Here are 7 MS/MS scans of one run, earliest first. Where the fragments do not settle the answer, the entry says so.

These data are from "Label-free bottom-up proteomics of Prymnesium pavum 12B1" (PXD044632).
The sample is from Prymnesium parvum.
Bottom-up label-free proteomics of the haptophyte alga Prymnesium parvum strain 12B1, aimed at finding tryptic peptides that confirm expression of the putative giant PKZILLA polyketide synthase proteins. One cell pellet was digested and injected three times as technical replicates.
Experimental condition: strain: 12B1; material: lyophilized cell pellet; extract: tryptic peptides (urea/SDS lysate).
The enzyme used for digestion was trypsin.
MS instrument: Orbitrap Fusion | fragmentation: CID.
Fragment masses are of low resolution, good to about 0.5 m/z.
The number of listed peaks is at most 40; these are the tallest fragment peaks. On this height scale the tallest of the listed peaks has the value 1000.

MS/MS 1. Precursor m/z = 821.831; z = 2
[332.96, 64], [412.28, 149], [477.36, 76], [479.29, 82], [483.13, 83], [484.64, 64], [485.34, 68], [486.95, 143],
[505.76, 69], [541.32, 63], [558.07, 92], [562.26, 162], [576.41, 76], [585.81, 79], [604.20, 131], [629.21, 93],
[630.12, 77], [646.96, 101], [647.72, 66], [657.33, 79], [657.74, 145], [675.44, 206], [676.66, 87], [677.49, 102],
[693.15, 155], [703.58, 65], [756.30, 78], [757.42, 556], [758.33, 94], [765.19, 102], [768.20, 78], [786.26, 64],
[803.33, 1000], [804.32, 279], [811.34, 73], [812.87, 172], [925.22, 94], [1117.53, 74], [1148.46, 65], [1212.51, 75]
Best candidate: QSAGSAM[Oxidation]ESESGTC[Carbamidomethyl]PK - low
Peak annotations:
b6-NH3 485.34
y5 562.26
y15^2+ 757.42
prec-H2O^2+ 812.87
y11 1212.51

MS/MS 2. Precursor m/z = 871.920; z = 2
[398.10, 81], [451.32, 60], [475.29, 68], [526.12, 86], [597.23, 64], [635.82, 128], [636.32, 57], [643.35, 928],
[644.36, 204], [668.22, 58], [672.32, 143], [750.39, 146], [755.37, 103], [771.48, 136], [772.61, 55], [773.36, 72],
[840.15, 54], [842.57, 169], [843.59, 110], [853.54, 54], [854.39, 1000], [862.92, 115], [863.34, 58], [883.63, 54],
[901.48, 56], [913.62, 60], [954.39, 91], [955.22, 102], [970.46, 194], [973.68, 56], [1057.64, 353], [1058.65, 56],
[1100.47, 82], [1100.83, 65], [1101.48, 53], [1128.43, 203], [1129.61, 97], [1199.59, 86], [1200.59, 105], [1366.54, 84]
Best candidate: GGEGGDAAASGAAKPAAASAR - very high
Explained intensity: 58%; Cleavages seen: 10 of 20; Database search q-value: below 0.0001
Peak annotations:
y5 475.29
b7-H2O 526.12
b8-H2O 597.23
y15^2+ 635.82
y7 643.35
y7 isotope 644.36
b9-H2O 668.22
y18^2+ 750.39
b10-H2O 755.37
y8 771.48
y8 isotope 772.61
b10 773.36
y9 842.57
prec-H2O^2+ 862.92
b12 901.48
y10 913.62
b13-H2O 954.39
y11 970.46
y12 1057.64
y12 isotope 1058.65
b14 1100.47
y14 1199.59

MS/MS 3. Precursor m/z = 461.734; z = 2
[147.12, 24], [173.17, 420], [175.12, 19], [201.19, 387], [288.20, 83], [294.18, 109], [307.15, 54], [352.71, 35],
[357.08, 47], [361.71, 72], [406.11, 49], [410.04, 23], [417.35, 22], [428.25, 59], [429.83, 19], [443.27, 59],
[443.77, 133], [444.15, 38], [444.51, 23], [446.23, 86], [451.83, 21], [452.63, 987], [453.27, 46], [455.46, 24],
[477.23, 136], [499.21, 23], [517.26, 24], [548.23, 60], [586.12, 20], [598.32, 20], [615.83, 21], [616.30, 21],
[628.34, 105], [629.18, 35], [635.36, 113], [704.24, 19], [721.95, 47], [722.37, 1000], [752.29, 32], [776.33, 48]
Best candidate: SLSSAAVC[Carbamidomethyl]K - very high
Explained intensity: 80%; Cleavages seen: 7 of 8; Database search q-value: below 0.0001
Peak annotations:
y1 147.12
a2 173.17
b2 201.19
b3 288.20
y2 307.15
y7^2+ 361.71
y3 406.11
b5-H2O 428.25
b5 446.23
prec-H2O^2+ 452.63
y4 477.23
b6-H2O 499.21
b6 517.26
y5 548.23
b7-H2O 598.32
b7 616.30
y6 635.36
y7 722.37
b8 776.33

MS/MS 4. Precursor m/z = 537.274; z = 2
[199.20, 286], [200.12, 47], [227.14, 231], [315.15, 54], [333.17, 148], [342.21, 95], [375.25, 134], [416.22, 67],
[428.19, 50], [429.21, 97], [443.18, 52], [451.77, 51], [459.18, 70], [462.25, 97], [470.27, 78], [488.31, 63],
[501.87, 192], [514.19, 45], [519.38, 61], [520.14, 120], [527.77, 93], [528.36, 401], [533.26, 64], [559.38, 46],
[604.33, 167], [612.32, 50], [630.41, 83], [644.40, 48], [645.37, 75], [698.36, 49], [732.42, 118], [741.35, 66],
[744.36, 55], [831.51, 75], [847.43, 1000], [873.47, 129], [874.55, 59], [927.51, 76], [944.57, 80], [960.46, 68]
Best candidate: LLDQAAEGEK - very high
Explained intensity: 62%; Cleavages seen: 8 of 9; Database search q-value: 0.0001
Peak annotations:
a2 199.20
b2 227.14
y3-H2O 315.15
y3 333.17
b3 342.21
y4 462.25
b4 470.27
prec-H2O^2+ 528.36
y5 533.26
y6 604.33
b6 612.32
y7 732.42
b7 741.35
y8 847.43
b9 927.51
y9 960.46

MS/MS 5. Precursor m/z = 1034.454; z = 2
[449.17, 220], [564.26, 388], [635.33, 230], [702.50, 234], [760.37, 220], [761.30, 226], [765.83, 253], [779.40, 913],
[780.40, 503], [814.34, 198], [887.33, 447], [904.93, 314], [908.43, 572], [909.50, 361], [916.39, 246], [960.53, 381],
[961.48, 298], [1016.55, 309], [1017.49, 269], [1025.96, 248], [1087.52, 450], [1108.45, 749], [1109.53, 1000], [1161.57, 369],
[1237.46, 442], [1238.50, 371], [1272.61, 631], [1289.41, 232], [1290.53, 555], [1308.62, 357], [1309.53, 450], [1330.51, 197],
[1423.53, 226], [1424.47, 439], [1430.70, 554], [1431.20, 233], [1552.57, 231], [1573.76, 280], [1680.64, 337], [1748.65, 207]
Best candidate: FLQQQDAEAEEGSADQSSK - very high
Explained intensity: 48%; Cleavages seen: 9 of 18; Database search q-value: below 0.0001
Peak annotations:
y4 449.17
y5 564.26
y6 635.33
b6 760.37
y8-H2O 761.30
y8 779.40
y8 isotope 780.40
b7-NH3 814.34
y9 908.43
y9 isotope 909.50
b8 960.53
b8 isotope 961.48
y11 1108.45
y12 1237.46
y12 isotope 1238.50
b11-NH3 1272.61
y13 1308.62
y14 1423.53

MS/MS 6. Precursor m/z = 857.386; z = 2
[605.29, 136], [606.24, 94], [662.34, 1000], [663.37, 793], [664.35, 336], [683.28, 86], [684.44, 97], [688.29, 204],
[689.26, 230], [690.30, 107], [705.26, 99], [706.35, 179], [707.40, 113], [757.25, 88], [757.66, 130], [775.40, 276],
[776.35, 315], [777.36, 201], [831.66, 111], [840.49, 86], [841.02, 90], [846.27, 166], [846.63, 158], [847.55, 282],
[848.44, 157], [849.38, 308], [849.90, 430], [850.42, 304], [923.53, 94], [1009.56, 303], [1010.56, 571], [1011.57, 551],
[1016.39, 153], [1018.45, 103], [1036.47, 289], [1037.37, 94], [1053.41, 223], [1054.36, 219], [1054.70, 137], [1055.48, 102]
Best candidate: TTC[Carbamidomethyl]DNIYAIGDVTDR - high
Explained intensity: 21%; Cleavages seen: 4 of 14; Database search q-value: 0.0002
Peak annotations:
y5 605.29
y6 662.34
b6-NH3 688.29
b6 705.26
y7 775.40
y9 1009.56

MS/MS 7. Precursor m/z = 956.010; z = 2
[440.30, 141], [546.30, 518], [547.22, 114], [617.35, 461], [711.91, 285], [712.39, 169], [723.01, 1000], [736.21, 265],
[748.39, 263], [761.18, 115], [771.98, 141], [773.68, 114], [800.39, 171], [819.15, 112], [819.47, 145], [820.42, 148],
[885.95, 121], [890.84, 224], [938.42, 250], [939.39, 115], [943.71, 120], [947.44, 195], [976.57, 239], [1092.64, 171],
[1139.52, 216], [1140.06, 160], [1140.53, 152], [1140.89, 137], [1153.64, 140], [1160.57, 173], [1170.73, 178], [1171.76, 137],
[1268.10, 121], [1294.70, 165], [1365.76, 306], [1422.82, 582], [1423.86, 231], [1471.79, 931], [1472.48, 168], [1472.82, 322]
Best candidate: VIVQPDVDLLAMAPTGSGK - high
Explained intensity: 37%; Cleavages seen: 7 of 18; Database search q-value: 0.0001
Peak annotations:
b4 440.30
y6 546.30
y6 isotope 547.22
y7 617.35
y8 748.39
y16^2+ 800.39
y9 819.47
b10 1092.64
y12 1160.57
b12 1294.70
b13 1365.76
y15 1471.79